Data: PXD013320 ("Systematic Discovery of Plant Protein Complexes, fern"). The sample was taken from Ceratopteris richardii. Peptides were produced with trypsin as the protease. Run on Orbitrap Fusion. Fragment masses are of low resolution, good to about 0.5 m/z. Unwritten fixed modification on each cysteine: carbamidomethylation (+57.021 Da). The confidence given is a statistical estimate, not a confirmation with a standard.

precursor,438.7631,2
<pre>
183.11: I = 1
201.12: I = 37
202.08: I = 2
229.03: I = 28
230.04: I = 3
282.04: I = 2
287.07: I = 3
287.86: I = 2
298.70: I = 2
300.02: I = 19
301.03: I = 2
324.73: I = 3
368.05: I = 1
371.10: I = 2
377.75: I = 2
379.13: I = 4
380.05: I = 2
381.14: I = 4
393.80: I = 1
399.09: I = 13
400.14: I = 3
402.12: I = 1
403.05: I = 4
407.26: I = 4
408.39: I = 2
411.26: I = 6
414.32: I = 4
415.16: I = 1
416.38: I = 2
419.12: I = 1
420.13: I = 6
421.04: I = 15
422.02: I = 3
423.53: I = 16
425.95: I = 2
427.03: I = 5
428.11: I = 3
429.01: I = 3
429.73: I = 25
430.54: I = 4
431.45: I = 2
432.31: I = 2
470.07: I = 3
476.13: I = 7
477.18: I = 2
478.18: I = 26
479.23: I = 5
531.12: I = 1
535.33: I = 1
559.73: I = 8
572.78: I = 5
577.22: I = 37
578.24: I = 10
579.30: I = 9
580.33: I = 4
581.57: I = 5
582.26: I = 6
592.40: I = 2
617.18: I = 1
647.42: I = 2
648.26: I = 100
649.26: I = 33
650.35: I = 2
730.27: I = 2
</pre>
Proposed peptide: DLAVAFLK (confidence 0.99)
Mods: none | Formula: C42H69N9O11 | Calculated monoisotopic mass: 875.5117 Da | Precursor mass error: -0.0 ppm | Matched intensity: 67% | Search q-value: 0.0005 | Protein: NAD-dependent epimerase/dehydratase domain-containing protein (KP509_11G048000, A0A8T2TU57) | Residues: 272-279 | Taxon: Ceratopteris richardii | Observed mass: 875.512 Da | Residues the ladder does not order: D1-L2, F6-L7
Marked peaks:
* 407.26 = y3
* 478.18 = y4
* 577.22 = y5
* 648.26 = y6
* 229.03 = b2
* 300.02 = b3
* 399.09 = b4
* 470.07 = b5
* 730.27 = b7
* 282.04 = b3-H2O
* 201.12 = a2
* 371.10 = a4
* 429.73 = prec-H2O++
* 400.14 = b4 isotope
* 479.23 = y4 isotope
* 578.24 = y5 isotope
* 649.26 = y6 isotope